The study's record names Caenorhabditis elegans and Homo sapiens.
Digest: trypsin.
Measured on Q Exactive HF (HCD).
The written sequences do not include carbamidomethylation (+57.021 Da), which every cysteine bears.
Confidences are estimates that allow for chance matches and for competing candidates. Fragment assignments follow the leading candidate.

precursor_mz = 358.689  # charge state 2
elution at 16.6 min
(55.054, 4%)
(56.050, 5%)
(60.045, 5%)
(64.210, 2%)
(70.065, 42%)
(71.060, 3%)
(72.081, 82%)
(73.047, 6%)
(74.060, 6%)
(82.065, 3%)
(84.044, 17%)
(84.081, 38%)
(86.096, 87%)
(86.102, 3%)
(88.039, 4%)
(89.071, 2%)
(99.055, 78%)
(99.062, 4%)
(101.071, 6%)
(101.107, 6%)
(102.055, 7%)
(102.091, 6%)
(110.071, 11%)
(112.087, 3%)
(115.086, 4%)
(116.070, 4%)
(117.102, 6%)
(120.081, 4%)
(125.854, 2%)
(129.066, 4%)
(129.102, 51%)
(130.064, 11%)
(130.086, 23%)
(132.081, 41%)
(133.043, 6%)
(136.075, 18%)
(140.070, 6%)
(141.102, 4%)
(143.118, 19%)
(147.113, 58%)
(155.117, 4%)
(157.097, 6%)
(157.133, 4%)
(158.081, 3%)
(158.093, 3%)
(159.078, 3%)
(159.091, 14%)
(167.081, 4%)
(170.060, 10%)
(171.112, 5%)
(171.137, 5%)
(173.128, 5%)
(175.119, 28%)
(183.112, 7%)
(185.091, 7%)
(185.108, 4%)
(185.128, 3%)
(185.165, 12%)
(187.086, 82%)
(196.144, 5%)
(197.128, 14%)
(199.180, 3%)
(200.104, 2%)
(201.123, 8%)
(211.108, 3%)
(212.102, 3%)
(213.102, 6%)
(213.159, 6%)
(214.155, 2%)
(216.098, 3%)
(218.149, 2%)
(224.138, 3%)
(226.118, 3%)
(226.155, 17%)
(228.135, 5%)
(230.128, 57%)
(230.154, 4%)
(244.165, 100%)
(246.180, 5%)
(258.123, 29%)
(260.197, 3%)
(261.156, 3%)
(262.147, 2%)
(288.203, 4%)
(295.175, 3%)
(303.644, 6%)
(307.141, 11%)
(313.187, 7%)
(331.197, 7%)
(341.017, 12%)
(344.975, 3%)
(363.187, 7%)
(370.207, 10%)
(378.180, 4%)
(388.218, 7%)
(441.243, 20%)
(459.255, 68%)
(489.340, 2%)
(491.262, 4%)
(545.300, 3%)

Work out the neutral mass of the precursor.
Computed: 715.363 Da. Method: (m/z − 1.00728) × 2.

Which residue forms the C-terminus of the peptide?
Lysine (K)

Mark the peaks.
147.113 = y1; 244.165 = y2; 331.197 = y3; 388.218 = y4; 459.255 = y5; 230.128 = y5^2; 258.123 = b2; 129.102 = y1-H2O; 130.086 = y1-NH3; 226.155 = y2-H2O; 313.187 = y3-H2O; 370.207 = y4-H2O; 441.243 = y5-H2O; 216.098 = internal-AGS; 60.045 = imm(S); 70.065 = imm(P); 84.081 = imm(K-NH3); 101.107 = imm(K); 159.091 = imm(W)

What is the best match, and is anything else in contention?
AWAGSPK
Confidence: confident